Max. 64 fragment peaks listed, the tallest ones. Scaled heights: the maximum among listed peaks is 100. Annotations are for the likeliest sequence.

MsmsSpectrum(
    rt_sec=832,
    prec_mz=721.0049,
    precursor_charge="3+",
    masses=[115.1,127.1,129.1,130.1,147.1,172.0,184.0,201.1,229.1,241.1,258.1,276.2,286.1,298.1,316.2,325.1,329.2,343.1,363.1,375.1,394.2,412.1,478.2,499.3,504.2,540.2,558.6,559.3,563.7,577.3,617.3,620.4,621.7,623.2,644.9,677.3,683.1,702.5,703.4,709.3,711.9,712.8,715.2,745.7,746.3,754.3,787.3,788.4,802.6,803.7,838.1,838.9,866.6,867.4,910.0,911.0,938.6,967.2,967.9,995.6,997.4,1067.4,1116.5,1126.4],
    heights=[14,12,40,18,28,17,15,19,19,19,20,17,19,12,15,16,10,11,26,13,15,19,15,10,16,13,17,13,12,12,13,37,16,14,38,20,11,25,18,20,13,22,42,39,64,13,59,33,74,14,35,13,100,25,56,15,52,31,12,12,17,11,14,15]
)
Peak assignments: 866.6 y18^2, 802.6 y16^2, 746.3 y15^2, 787.3 y7, 910.0 y19^2, 938.6 y20^2, 715.2 prec-H2O^3, 129.1 y1-H2O, 644.9 y13^2, 838.1 y17^2, 788.4 y7 isotope, 967.2 y21^2, 147.1 y1, 363.1 y3, 702.5 y14^2, 258.1 y2-H2O or a5, 286.1 b5, 201.1 a4, 412.1 b7-H2O, 229.1 b4, 172.0 b3, 276.2 y2, 325.1 b6-H2O, 478.2 y4, 394.2 y7^2, 115.1 b2, 1116.5 y11, 540.2 b9-H2O, 577.3 y5, 995.6 y22^2, 343.1 b6, 683.1 y23^3
Candidates, best first:
1. GGGGGGSGALSDGDGSGKPLVDSEK, probability 99%
Elemental formula: C86H141N27O38; Share of listed intensity explained: 65%; Backbone bonds with an ion: 18 of 24; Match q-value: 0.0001; Protein match: Activator protein 4 (crp, Q9V406); Position in protein: 70-94; Taxon: Drosophila melanogaster; Measured neutral mass: 2159.993 Da

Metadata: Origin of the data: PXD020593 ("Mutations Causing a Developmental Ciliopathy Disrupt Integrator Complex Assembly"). The study covers Drosophila melanogaster and Homo sapiens. Sample conditions: strain: S2. Digest: trypsin. Recorded on Orbitrap Fusion. Fragment masses are of low resolution, good to about 0.5 m/z.